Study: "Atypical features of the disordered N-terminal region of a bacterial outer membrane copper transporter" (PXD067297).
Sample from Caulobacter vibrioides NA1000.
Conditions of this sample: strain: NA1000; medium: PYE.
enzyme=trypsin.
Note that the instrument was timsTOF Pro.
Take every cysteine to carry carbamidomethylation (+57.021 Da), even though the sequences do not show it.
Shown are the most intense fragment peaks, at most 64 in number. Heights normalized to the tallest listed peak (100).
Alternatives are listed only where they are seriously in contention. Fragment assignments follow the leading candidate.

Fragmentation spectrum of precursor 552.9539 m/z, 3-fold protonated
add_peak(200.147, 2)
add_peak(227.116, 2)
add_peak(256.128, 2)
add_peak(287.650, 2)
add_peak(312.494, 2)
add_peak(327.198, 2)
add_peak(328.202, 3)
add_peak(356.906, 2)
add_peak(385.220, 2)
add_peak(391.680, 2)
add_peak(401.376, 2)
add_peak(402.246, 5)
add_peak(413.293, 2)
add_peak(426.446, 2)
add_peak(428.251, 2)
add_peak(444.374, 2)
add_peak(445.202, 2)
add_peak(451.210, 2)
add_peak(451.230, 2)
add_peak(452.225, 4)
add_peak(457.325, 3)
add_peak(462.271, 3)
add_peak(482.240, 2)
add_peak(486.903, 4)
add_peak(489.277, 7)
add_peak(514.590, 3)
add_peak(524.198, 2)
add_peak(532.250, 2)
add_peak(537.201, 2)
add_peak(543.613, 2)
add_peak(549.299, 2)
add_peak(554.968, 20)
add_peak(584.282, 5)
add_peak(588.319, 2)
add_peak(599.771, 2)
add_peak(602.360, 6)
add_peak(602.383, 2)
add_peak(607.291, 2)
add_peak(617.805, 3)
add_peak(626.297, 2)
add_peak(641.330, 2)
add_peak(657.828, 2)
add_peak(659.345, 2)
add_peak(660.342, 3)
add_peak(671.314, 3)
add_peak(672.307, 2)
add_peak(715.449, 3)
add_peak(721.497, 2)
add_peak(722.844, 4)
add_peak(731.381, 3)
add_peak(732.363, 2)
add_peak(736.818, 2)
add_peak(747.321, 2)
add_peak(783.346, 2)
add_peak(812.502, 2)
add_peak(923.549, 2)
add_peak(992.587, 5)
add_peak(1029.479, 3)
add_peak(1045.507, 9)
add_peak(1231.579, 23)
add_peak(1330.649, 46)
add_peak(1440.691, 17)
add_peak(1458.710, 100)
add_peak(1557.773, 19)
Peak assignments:
y12	1458.710
y11	1330.649
y10	1231.579
y13	1557.773
y12-H2O	1440.691
y9	1045.507
y3	402.246
b3	327.198
y6	659.345
y8++	445.202
y3-NH3	385.220
y6-H2O	641.330
y10-H2O++	607.291
Matches:
* VVQVWRDDEGALNR (confidence 99%)
Modified residues: none
Elemental formula: C71H113N23O23
Calculated mass: 1655.8380 Da
Mass error: +1.1 ppm
Matched intensity: 62%
Bond coverage: 8 of 13
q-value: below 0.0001
Organism: Caulobacter vibrioides
Observed mass: 1655.840 Da
Residues the ladder does not order: E9-A11, L12-R14